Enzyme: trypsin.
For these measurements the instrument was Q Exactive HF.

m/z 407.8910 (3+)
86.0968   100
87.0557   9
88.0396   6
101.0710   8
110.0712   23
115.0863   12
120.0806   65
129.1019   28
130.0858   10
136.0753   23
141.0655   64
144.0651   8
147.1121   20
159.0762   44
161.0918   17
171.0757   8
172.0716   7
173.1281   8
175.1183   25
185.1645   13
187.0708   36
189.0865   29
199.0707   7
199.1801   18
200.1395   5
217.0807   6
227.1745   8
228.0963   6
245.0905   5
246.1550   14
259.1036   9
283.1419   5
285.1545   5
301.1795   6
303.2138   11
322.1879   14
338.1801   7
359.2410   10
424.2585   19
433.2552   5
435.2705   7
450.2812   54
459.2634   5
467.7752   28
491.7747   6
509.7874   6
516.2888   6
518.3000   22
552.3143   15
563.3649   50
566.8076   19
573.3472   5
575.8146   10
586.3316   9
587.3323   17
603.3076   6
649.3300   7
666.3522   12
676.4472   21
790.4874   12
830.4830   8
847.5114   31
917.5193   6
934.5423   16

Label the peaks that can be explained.
86.0968 (immonium L/I), 87.0557 (immonium N), 88.0396 (immonium D), 120.0806 (immonium F), 129.1019 (y1-H2O+), 130.0858 (y1-NH3+), 147.1121 (y1+), 159.0762 (a2+), 161.0918 (int(TS-CO)), 171.0757 (int(TS-H2O)), 172.0716 (int(GN)), 187.0708 (b2+), 189.0865 (int(TS)), 199.0707 (int(DT-H2O)), 199.1801 (int(LI-CO)), 217.0807 (int(DT)), 227.1745 (int(LI)), 259.1036 (int(SGN)), 285.1545 (int(GNL)), 303.2138 (y2+), 424.2585 (y7++), 433.2552 (y3-NH3+), 450.2812 (y3+), 459.2634 (y8-NH3++), 467.7752 (y8++), 509.7874 (y9-NH3++), 518.3000 (y9++), 563.3649 (y4+), 566.8076 (y10-H2O++), 575.8146 (y10++), 676.4472 (y5+), 790.4874 (y6+), 830.4830 (y7-NH3+), 847.5114 (y7+), 917.5193 (y8-NH3+), 934.5423 (y8+)

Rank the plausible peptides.
1. ADTSGNLIFRK - almost certain, 99%

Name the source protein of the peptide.
Succinyl-CoA:3-ketoacid-coenzyme A transferase (A0A7M7LMG6), residues 233 to 243.